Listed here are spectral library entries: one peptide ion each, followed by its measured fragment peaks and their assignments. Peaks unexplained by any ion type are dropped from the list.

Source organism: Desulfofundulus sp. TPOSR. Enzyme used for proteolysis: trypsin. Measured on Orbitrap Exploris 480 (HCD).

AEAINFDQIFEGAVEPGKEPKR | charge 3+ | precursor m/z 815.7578
102.056 130 [Imm-E], 120.082 202 [Imm-F], 157.134 218 [AI-CO internal], 173.093 310 [a2], 175.120 213 [y1], 185.130 132 [AI internal]
201.088 815 [b2], 272.126 999 [b3], 400.269 234 [y3], 406.247 170 [y7 2+], 722.392 372 [y13 2+], 778.936 158 [y14 2+]
811.483 581 [y7], 842.961 167 [y15 2+], 843.462 252 [y15 2+ M+1], 900.476 377 [y16 2+], 940.525 185 [y8], 974.011 483 [y17 2+]
1031.030 771 [y18 2+], 1039.595 141 [y9], 1087.567 238 [y19 2+], 1167.659 286 [y11], 1296.692 201 [y12], 1443.758 183 [y13]
Confidence: 0.99

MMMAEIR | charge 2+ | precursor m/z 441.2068
104.053 434 [Imm-M], 158.093 11 [y1-NH3], 175.091 14 [MA-CO internal], 175.120 75 [y1], 203.085 16 [MA internal], 235.094 411 [a2]
263.089 163 [b2], 271.178 37 [y2-NH3], 288.204 180 [y2], 332.128 44 [MAE internal], 394.128 12 [b3], 471.257 11 [y4-NH3]
488.285 283 [y4], 602.300 24 [y5-NH3], 619.326 999 [y5], 750.366 486 [y6]
Confidence: 0.99

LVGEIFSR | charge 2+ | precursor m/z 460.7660
102.056 12 [Imm-E], 158.094 11 [y1-NH3], 175.120 53 [y1], 185.166 463 [a2], 213.161 110 [b2], 245.128 17 [y2-NH3]
262.153 14 [y2], 270.184 20 [b3], 286.144 14 [VGE internal], 300.158 30 [GEI internal], 392.196 23 [y3-NH3], 399.226 11 [b4]
409.220 77 [y3], 522.306 121 [y4], 651.348 48 [y5], 690.361 22 [y6-H2O], 708.371 999 [y6], 807.439 157 [y7]
Confidence: 0.99

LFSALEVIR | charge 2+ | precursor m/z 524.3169
102.056 10 [Imm-E], 120.081 393 [Imm-F], 131.082 17 [SA-CO internal], 159.077 12 [SA internal], 175.120 64 [y1], 207.114 17 [FS-CO internal]
217.097 12 [FS-H2O internal], 233.166 451 [a2], 235.109 24 [FS internal], 254.152 13 [SAL-H2O internal], 261.161 137 [b2], 271.179 16 [y2-NH3]
272.161 13 [SAL internal], 288.205 16 [y2], 315.203 14 [y5 2+], 330.182 34 [b3-H2O], 348.195 29 [b3], 385.236 13 [y7-H2O 2+]
387.274 62 [y3], 458.769 25 [y8-H2O 2+], 516.316 135 [y4], 629.401 172 [y5], 700.437 172 [y6], 769.460 27 [y7-H2O]
787.470 999 [y7], 916.531 41 [y8-H2O], 934.541 189 [y8]
Confidence: 0.99